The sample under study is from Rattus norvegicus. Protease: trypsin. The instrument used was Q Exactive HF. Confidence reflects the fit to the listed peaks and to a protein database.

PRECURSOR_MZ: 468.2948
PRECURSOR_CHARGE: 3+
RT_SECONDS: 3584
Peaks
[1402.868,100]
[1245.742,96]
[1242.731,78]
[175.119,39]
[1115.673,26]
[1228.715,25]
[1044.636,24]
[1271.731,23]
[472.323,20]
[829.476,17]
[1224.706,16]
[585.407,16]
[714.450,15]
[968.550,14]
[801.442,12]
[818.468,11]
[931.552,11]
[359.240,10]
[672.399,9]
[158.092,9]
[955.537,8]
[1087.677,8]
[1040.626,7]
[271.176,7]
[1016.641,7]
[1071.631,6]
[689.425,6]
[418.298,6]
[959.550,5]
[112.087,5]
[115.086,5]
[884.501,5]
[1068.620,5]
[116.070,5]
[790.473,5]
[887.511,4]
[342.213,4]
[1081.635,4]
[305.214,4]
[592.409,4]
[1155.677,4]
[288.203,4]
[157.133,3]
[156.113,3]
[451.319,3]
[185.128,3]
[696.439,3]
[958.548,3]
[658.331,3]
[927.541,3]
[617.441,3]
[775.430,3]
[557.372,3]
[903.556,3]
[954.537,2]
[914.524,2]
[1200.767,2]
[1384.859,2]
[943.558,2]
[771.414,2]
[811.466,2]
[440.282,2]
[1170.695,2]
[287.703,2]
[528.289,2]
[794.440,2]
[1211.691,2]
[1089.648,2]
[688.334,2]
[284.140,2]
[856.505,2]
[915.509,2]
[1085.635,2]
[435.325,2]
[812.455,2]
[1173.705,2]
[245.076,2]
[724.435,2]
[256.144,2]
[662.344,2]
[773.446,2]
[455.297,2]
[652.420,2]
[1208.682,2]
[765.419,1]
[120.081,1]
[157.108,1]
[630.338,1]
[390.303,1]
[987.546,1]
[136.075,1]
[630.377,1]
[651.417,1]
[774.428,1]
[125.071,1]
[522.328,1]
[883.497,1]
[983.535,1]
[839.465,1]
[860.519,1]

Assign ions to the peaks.
* 175.119 = y1
* 288.203 = y2
* 359.240 = y3
* 472.323 = y4
* 585.407 = y5
* 714.450 = y6
* 829.476 = y7
* 418.298 = b1
* 287.703 = b2²⁺
* 689.425 = b3
* 818.468 = b4
* 931.552 = b5
* 1044.636 = b6
* 1115.673 = b7
* 157.108 = y1-H2O
* 158.092 = y1-NH3
* 271.176 = y2-NH3
* 342.213 = y3-NH3
* 455.297 = y4-NH3
* 696.439 = y6-H2O
* 811.466 = y7-H2O
* 812.455 = y7-NH3
* 968.550 = y8-NH3
* 557.372 = b2-NH3
* 672.399 = b3-NH3
* 801.442 = b4-NH3
* 914.524 = b5-NH3
* 390.303 = a1
* 790.473 = a4
* 903.556 = a5
* 1016.641 = a6
* 1087.677 = a7
* 1402.868 = precursor
* 112.087 = imm(R-NH3)
* 305.214 = intact tag

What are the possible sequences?
(+304.21)-LRDEILALR (0.99)

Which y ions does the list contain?
y1, y2, y3, y4, y5, y6 and y7.

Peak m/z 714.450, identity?
Ion y6 is the peak at m/z 714.450: the last 6 residues (EILALR), charge 1+.

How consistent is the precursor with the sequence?
Referenced to the computed m/z of 468.2949, the error is -0.2 ppm.